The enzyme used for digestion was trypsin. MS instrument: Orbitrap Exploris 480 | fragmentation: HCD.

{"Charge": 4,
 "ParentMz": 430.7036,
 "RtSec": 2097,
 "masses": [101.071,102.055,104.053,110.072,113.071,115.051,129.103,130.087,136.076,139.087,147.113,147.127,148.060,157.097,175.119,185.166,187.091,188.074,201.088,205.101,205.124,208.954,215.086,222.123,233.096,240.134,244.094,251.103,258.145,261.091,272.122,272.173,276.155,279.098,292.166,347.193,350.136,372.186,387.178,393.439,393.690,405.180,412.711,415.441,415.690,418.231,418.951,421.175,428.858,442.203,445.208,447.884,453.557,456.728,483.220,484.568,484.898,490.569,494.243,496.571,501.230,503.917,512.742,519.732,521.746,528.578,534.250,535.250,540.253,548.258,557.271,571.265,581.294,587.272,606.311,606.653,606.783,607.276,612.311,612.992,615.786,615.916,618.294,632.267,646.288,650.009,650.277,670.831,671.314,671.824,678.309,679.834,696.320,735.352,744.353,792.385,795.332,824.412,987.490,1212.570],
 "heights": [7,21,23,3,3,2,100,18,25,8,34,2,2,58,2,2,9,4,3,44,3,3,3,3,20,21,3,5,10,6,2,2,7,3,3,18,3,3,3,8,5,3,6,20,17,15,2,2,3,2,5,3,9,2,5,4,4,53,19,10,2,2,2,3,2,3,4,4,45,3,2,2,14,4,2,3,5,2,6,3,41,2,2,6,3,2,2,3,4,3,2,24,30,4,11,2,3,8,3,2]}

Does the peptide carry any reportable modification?
No modifications to list.

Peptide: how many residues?
Peptide length = 15 residues.

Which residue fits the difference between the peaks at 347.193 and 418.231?
Gap 71.038: alanine (A), residue mass 71.037.

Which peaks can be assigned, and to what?
y1 +K at 147.113, y2 +E at 276.155, y3 +A at 347.193, y4 +A at 418.231, y5 +Y at 581.294, y6 +D at 696.320, y7 +K at 824.412, y7^2 at 412.711, y8^2 +Y at 494.243, y10^2 +GE at 587.272, y11^2 +G at 615.786, y12^2 +K at 679.834, y12^3 at 453.557, y13^2 +E at 744.353, y13^3 at 496.571, y14^3 +M at 540.253, b2 +TM at 233.096, b9^2 at 512.742, y1-H2O at 129.103, y1-NH3 at 130.087, y2-H2O at 258.145, y6-H2O at 678.309, y11-H2O^2 at 606.783, y11-NH3^2 at 607.276, y12-H2O^2 at 670.831, y12-NH3^2 at 671.314, y13-H2O^2 at 735.352, b2-H2O at 215.086, a2 at 205.101, internal GG at 115.051, internal AE at 201.088, internal GGE at 244.094, internal DY-CO at 251.103, internal ME at 261.091, internal AAE at 272.122, internal DY at 279.098, internal YK at 292.166, internal GEY at 350.136, internal EKGG at 372.186, internal DYAA at 421.175, immonium E at 102.055, immonium M at 104.053, immonium Y at 136.076

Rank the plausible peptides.
TMEKGGEYKDYAAEK
Probability correct: 99%
Also possible: none

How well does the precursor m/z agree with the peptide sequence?
The calculated m/z comes out at 430.7028, for an error of +1.8 ppm.

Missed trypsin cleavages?
The sequence shows 2: after K4 and K9.